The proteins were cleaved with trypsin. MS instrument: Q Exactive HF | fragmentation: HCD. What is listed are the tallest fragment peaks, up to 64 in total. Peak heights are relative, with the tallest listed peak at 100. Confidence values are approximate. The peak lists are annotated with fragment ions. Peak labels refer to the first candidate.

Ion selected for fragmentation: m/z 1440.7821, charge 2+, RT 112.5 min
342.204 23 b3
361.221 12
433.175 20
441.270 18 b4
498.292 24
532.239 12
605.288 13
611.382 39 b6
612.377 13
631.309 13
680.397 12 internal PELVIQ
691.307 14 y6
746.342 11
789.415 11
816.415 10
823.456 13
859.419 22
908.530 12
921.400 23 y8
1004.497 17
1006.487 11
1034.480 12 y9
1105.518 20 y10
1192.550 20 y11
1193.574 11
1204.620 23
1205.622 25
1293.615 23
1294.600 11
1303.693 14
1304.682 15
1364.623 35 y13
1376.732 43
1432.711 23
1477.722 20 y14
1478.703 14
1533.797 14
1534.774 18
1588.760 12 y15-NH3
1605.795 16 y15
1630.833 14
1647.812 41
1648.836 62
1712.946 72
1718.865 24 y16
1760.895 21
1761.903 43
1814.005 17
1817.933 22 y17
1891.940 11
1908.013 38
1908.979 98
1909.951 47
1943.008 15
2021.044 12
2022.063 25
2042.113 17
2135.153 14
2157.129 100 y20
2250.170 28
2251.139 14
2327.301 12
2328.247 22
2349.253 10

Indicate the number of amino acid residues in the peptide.
Number of residues: 27.

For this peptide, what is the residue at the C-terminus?
K, that is, lysine.

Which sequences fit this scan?
LLDVIGLPELVIQLATSAITEAGDDWK (98%)

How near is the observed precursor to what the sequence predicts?
The calculated m/z comes out at 1440.7839, for an error of -1.2 ppm.

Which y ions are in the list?
y6, y8, y9, y10, y11, y13, y14, y15, y16, y17 and y20.

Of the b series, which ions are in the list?
b3, b4 and b6.

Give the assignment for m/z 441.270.
Peak at m/z 441.270, assigned b4: the first 4 residues (LLDV), charge 1+.